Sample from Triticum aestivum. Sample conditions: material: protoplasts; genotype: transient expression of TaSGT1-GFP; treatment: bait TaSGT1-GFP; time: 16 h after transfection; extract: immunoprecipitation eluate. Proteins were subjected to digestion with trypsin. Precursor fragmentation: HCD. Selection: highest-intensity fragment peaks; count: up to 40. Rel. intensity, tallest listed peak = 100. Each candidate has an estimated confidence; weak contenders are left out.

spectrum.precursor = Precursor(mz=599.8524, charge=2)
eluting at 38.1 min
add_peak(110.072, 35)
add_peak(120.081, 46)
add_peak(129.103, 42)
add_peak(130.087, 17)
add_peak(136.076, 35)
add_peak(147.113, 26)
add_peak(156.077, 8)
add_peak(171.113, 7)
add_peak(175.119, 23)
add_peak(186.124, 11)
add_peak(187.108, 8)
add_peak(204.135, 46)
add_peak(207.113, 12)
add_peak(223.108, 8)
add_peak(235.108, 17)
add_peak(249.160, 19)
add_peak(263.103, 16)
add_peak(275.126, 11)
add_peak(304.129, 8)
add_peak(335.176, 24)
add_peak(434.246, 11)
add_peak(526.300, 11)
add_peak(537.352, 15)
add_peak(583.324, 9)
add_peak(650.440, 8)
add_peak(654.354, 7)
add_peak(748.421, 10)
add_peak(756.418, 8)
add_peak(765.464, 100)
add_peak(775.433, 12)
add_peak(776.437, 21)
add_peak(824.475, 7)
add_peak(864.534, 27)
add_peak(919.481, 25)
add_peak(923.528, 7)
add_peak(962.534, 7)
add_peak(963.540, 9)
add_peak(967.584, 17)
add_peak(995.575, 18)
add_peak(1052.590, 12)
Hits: {"RVAPLLDVMGK": 0.99}
Modified residues: none
Elemental formula: C53H95N15O14S
Error: -0.1 ppm
Explained intensity: 53%
Bond coverage: 7 of 10
Observed mass: 1197.690 Da
Stretches of unproven order: R1-P4
Ions assigned: y1 = 147.11, y2 = 204.14, y3 = 335.18, y4 = 434.25, y7 = 775.43, b5 = 537.35, b6 = 650.44, b7 = 765.46, b8 = 864.53, b9 = 995.58, b10 = 1052.59, y1-H2O = 129.10, y1-NH3 = 130.09, y2-H2O = 186.12, y2-NH3 = 187.11, a9 = 967.58, int VA = 171.11